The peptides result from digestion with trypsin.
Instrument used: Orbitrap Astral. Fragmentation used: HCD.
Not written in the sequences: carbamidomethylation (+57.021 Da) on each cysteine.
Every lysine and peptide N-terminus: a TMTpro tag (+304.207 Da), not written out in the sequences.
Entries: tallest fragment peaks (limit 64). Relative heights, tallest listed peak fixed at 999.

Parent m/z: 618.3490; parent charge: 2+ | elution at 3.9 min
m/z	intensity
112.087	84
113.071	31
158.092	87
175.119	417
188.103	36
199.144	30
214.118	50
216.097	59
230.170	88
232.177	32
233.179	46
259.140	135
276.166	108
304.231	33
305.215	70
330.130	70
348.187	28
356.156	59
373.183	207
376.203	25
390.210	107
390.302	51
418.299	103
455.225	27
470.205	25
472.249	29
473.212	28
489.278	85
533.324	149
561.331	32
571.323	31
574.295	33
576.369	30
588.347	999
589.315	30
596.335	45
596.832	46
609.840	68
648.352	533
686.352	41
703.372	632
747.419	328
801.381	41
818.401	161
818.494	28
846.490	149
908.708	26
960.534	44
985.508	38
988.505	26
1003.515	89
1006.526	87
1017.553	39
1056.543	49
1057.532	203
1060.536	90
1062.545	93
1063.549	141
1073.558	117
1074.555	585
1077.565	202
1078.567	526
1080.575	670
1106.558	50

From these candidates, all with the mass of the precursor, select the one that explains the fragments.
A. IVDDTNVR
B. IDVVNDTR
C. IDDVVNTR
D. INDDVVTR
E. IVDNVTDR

(C)

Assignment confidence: near certain, 99%
Fragment annotation:
ion	m/z
y1+	175.12
y2+	276.17
y3+	390.21
y4+	489.28
y5+	588.35
y6+	703.37
y7+	818.40
b1+	418.30
b2+	533.32
b3+	648.35
b4+	747.42
b5+	846.49
b6+	960.53
y1-NH3+	158.09
y2-NH3+	259.14
y3-NH3+	373.18
y4-NH3+	472.25
y5-NH3+	571.32
y6-NH3+	686.35
y7-NH3+	801.38
a1+	390.30
a5+	818.49
precursor-NH3++	609.84
internal-NT-CO	188.10
internal-VV	199.14
internal-VN	214.12
internal-NT	216.10
internal-DDV	330.13
immonium R-NH3	112.09
intact tag	305.22